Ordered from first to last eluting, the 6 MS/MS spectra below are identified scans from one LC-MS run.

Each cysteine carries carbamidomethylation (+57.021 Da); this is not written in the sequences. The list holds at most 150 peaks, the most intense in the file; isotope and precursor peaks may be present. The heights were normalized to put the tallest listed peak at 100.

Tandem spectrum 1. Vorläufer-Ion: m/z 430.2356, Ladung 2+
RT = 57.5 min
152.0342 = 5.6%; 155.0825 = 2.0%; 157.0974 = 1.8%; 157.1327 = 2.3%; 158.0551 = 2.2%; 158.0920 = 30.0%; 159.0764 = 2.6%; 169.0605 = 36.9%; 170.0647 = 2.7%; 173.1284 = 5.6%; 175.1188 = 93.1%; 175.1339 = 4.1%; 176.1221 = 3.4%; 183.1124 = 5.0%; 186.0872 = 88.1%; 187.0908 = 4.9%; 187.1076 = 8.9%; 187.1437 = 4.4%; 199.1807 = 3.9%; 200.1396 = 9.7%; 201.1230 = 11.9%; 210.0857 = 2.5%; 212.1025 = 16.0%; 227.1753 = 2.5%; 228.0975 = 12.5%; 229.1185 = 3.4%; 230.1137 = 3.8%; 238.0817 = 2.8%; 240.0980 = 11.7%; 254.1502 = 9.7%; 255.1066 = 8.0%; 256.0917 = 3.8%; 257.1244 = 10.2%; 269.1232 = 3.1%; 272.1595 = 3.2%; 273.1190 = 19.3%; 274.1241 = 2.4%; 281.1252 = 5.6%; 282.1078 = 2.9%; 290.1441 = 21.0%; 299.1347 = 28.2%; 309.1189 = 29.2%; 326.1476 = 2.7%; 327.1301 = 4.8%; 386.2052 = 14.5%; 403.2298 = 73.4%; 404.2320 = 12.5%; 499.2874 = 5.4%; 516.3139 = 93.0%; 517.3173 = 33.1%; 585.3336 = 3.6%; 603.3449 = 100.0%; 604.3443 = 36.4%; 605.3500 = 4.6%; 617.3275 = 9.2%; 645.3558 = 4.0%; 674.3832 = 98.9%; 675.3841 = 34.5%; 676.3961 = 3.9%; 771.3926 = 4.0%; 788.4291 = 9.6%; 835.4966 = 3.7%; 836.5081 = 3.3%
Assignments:
a2+: 158.09
int. AS: 159.08
b2-NH3+: 169.06
b2-NH3+ iso1: 170.06
int. SL-CO: 173.13
y1+: 175.12
y1+ iso1: 176.12
int. SL-H2O: 183.11
b2+: 186.09
b2+ iso1: 187.09
int. LL-CO: 199.18
int. SL: 201.12
int. LL: 227.18
int. LD: 229.12
b3-NH3+: 240.10
int. ASL-H2O: 254.15
b3+: 257.12
int. ASL: 272.16
y2-NH3+: 273.12
y2-NH3+ iso1: 274.12
y2+: 290.14
b4-H2O+: 326.15
b4-NH3+: 327.13
y3-NH3+: 386.21
y3+: 403.23
y3+ iso1: 404.23
y4-NH3+: 499.29
y4+: 516.31
y4+ iso1: 517.32
y5-H2O+: 585.33
y5+: 603.34
y5+ iso1: 604.34
y5+ iso2: 605.35
y6+: 674.38
y6+ iso1: 675.38
y7-NH3+: 771.39
y7+: 788.43
Best hit: ANASLLDR
Confidence in the match: confident, 99%

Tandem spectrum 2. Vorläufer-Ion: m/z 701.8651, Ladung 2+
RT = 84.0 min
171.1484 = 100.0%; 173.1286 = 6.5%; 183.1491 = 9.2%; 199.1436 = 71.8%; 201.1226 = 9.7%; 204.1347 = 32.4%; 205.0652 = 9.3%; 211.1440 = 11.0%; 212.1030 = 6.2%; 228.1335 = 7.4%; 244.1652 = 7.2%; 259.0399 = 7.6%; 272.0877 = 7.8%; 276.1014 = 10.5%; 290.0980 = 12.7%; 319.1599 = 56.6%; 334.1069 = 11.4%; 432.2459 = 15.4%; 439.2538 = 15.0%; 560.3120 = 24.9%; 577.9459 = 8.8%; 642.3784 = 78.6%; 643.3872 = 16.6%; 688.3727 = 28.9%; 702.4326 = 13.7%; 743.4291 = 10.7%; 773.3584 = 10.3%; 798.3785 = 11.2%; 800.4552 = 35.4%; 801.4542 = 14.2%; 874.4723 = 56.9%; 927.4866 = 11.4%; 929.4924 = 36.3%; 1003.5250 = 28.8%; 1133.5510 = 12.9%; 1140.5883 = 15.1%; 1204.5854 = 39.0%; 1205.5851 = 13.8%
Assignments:
a2+: 171.15
int. PL-CO: 183.15
b2+: 199.14
y2+: 204.13
int. GM(+15.99): 205.07
int. PL: 211.14
int. VAG: 228.13
int. AGM(+15.99): 276.10
y3+: 319.16
int. GM(+15.99)E: 334.11
y4+: 432.25
int. PLID: 439.25
y6+: 642.38
y6+ iso1: 643.39
y7+: 743.43
y8+: 800.46
y8+ iso1: 801.45
y9+: 929.49
y11+: 1133.55
y12-CH4SO+: 1140.59
y12+: 1204.59
y12+ iso1: 1205.59
Best hit: VVAGM(+15.99)EGTPLIDGK
Confidence in the match: confident, 99%

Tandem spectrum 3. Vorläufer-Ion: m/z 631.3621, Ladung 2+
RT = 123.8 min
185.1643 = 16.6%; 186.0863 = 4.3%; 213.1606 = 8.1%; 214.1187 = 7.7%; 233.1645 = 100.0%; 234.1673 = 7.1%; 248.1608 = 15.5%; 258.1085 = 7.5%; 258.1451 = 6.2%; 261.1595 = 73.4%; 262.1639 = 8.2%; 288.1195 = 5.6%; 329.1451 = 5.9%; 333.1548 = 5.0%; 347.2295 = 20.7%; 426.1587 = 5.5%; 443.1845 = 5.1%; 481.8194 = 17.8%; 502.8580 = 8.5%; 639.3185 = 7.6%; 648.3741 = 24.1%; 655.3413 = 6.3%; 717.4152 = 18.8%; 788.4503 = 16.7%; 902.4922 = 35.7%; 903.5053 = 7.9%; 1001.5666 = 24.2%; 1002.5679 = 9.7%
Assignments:
int. LV-CO: 185.16
int. NA: 186.09
int. LV: 213.16
int. VN: 214.12
a2+: 233.16
a2+ iso1: 234.17
y2+: 248.16
int. AGE: 258.11
b2+: 261.16
b2+ iso1: 262.16
int. AGEA: 329.15
y3+: 347.23
y7+: 717.42
y8+: 788.45
y9+: 902.49
y10+: 1001.57
y10+ iso1: 1002.57
Best hit: FLVNAGEAIVTK
Confidence in the match: confident, 99%

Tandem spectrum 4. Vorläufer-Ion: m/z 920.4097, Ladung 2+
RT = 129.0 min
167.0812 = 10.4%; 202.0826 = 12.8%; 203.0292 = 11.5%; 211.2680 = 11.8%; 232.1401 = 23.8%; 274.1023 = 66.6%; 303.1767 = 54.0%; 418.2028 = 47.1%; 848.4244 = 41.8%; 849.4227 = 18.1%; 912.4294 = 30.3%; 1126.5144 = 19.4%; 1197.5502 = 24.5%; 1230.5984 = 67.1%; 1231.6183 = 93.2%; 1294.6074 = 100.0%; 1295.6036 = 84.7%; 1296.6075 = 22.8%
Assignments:
int. NS: 202.08
y2+: 232.14
b3+: 274.10
y3+: 303.18
y4+: 418.20
y8-CH4SO+: 848.42
y8-CH4SO+ iso1: 849.42
y8+: 912.43
y10+: 1126.51
y11+: 1197.55
y12+: 1294.61
y12+ iso1: 1295.60
y12+ iso2: 1296.61
Best hit: SEGANSPADVFM(+15.99)TVDAGR
Confidence in the match: probable, 90%

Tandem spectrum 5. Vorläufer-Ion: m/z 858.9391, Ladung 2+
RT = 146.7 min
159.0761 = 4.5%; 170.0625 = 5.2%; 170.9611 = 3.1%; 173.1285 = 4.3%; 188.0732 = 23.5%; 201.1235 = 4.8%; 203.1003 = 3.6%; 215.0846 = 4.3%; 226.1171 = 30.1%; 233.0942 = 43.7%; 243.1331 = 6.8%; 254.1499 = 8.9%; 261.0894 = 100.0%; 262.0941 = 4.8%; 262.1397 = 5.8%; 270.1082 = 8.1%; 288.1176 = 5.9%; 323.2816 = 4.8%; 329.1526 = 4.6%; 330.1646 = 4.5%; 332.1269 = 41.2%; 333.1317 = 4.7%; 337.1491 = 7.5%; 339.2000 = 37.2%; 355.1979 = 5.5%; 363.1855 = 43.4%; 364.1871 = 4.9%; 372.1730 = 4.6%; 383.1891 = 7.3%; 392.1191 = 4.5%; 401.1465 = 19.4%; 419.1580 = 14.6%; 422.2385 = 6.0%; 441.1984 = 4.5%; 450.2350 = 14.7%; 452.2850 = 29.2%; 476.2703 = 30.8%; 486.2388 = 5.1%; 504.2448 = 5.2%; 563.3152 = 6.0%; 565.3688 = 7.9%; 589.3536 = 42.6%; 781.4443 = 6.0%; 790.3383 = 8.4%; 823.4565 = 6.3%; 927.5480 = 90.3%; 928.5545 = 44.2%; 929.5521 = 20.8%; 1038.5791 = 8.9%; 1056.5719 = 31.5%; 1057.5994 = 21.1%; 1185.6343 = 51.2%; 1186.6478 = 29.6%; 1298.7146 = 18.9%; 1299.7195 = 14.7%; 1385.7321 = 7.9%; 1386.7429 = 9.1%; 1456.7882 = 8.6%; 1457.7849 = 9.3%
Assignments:
int. AS: 159.08
int. SL-CO: 173.13
int. SL: 201.12
int. PQ: 226.12
a2+: 233.09
int. LE: 243.13
b2+: 261.09
b2+ iso1: 262.09
y2+: 262.14
int. EAS-H2O: 270.11
int. EAS: 288.12
int. SLE: 330.16
b3+: 332.13
b3+ iso1: 333.13
int. PQI: 339.20
y3+: 363.19
y3+ iso1: 364.19
int. LEE: 372.17
b4-H2O+: 401.15
b4+: 419.16
int. PQIL: 452.29
y4+: 476.27
int. PQILI: 565.37
y5+: 589.35
y8+: 927.55
y8+ iso1: 928.55
y8+ iso2: 929.55
y9-H2O+: 1038.58
y10+: 1185.63
y10+ iso1: 1186.65
y11+: 1298.71
y11+ iso1: 1299.72
y13+: 1456.79
y13+ iso1: 1457.78
Best hit: MEASLEEPQILITDK
Confidence in the match: confident, 99%

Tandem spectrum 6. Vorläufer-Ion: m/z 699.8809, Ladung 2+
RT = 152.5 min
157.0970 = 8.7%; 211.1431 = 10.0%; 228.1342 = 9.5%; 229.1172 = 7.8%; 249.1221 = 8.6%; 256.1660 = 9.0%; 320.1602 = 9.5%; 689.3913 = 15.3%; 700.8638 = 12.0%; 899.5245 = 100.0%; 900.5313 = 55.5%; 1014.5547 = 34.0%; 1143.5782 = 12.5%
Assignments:
b2+: 157.10
int. PL: 211.14
int. NL: 228.13
int. VE: 229.12
b3+: 256.17
y6+: 689.39
y8+: 899.52
y8+ iso1: 900.53
y9+: 1014.55
y10+: 1143.58
Best hit: VGVEDPLSLSNLR
Confidence in the match: probable, 90%

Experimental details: Hand-picked colonies rinsed in filtered seawater, collected on 0.2 µm filters and flash frozen; SDS protein extraction, tube-gel trypsin digestion; 4 h C18 nanoLC gradient on a Q Exactive HF, MS1 m/z 380-1280, data-dependent acquisition. Conditions of this sample: organism: Trichodesmium; material: colonies of mixed morphology; setting: open ocean surface, subtropical Atlantic; extract: SDS protein extract, tryptic digest. The protease here was trypsin. Instrument: Q Exactive HF.